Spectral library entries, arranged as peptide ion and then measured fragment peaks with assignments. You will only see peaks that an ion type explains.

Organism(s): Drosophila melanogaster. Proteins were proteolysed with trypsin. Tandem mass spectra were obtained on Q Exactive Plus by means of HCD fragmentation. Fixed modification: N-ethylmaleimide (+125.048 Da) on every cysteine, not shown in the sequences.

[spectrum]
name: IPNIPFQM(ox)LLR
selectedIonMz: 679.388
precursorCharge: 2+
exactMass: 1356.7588
120.081 : 2 = imm. F
175.119 : 7 = y_1
183.149 : 9 = a_2
184.108 : 2 = int. PN-CO
200.140 : 9 = int. NI-CO
211.144 : 11 = b_2
212.103 : 51 = int. PN
228.134 : 2 = int. NI
297.192 : 8 = a_3
307.176 : 3 = b_3-H2O
308.160 : 2 = b_3-NH3
325.187 : 72 = b_3
410.276 : 27 = a_4
428.757 : 1 = y_7-CH4SO^2+
438.271 : 20 = b_4
460.754 : 11 = y_7^2+
517.297 : 6 = y_8^2+
590.846 : 7 = y_10-CH4SO^2+
614.333 : 3 = y_10-NH3^2+
622.845 : 29 = y_10^2+
647.387 : 8 = parent-CH4SO^2+
670.873 : 3 = parent-NH3^2+
676.382 : 3 = y_5
759.451 : 2 = y_6-CH4SO
823.450 : 4 = y_6
856.504 : 53 = y_7-CH4SO
903.475 : 1 = y_7-NH3
920.502 : 100 = y_7
969.589 : 2 = y_8-CH4SO
1033.588 : 7 = y_8
1083.630 : 7 = y_9-CH4SO
1147.633 : 14 = y_9
1180.680 : 2 = y_10-CH4SO
1244.678 : 3 = y_10
Confidence: 0.99